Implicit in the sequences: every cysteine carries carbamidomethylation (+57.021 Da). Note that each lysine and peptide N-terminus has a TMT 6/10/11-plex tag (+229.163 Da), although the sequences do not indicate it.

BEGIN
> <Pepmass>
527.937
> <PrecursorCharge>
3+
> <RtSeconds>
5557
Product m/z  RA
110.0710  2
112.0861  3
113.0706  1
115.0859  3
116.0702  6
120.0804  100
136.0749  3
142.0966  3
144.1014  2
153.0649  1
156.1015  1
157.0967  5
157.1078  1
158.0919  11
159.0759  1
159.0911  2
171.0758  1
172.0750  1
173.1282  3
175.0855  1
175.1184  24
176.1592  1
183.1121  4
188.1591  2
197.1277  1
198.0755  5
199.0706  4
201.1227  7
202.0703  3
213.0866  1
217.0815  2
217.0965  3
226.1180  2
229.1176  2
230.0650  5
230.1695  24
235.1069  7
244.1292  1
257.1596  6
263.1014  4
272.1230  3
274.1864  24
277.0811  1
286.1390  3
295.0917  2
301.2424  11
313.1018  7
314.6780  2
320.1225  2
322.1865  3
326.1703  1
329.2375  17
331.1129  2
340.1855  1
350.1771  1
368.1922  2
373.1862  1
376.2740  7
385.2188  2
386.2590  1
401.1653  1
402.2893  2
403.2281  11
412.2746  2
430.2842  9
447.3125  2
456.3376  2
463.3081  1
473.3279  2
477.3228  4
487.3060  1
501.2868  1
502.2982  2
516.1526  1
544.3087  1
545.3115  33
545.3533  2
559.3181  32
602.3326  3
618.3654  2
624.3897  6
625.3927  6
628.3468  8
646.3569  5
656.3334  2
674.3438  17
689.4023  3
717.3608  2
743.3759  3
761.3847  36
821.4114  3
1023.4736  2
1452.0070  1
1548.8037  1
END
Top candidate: VTDTDFDGVEVR
Confidence in the match: 99%
Modified residues: only the fixed ones | Calculated mass: 1580.7885 Da | Explained intensity: 76% | Cleavages seen: 11 of 11 | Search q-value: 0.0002 | Source protein: Neutral cholesterol ester hydrolase 1 (NCEH1, Q6PIU2)
Ion assignments:
* 112.0861 = imm R-NH3
* 120.0804 = imm F
* 157.0967 = internal-GV
* 157.1078 = y1-H2O
* 158.0919 = y1-NH3
* 175.1184 = y1
* 199.0706 = internal-TD-H2O
* 201.1227 = internal-VE-CO
* 217.0815 = internal-TD
* 229.1176 = internal-VE
* 230.1695 = intact tag
* 235.1069 = internal-DF-CO
* 257.1596 = y2-NH3
* 263.1014 = internal-DF
* 272.1230 = internal-DGV
* 274.1864 = y2
* 286.1390 = internal-GVE
* 301.2424 = a1
* 320.1225 = internal-FDG
* 329.2375 = b1
* 385.2188 = y3-H2O
* 401.1653 = internal-DGVE
* 402.2893 = a2
* 403.2281 = y3
* 412.2746 = b2-H2O
* 430.2842 = b2
* 502.2982 = y4
* 545.3115 = b3
* 559.3181 = y5
* 618.3654 = a4
* 628.3468 = b4-H2O
* 646.3569 = b4
* 656.3334 = y6-H2O
* 674.3438 = y6
* 743.3759 = b5-H2O
* 761.3847 = b5
* 821.4114 = y7
* 1023.4736 = b7

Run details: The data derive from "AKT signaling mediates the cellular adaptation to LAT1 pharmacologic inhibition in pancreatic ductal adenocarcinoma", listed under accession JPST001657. Source organism: Homo sapiens. Conditions of this sample: strain: MIA PaCa-2; material: cells. Digestion was done with trypsin. Acquisition instrument: Q Exactive.